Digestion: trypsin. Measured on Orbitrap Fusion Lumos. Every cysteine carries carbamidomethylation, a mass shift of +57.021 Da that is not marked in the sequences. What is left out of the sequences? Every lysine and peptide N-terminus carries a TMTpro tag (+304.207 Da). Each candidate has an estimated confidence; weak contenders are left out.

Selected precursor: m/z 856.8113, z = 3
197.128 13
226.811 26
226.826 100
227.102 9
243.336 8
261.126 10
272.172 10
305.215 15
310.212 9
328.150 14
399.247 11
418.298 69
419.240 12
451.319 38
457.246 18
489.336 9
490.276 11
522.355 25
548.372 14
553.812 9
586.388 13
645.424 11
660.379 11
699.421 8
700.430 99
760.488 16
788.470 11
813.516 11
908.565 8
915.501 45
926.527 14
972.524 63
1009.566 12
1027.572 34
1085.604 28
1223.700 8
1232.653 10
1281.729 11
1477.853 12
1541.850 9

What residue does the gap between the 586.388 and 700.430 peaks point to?
The residue matching the gap of 114.042 is asparagine (N), residue mass 114.043.

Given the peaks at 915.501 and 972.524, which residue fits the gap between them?
Peak-to-peak difference 57.023; matches glycine (G), residue mass 57.021.

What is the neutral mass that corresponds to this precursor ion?
Neutral mass = 3 × (m/z − 1.00728) = 2567.412 Da.

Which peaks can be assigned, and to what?
197.128 internal PV; 227.102 internal PE; 261.126 internal IM(+15.99); 305.215 cleaved tag; 310.212 internal PVI; 328.150 internal PET; 418.298 b(1); 419.240 y(3); 457.246 internal PVIM(+15.99); 490.276 y(4); 586.388 b(3); 660.379 y(6); 700.430 b(4); 915.501 y(9); 926.527 b(6); 972.524 y(10); 1009.566 b(7)-H2O; 1027.572 b(7); 1085.604 y(11); 1223.700 b(9); 1232.653 y(12); 1281.729 y(13)-CH4SO; 1477.853 y(15)-CH4SO; 1541.850 y(15)

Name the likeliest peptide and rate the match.
LPANPETPVIM(+15.99)IGPGTGIAPFR - very strong, 99%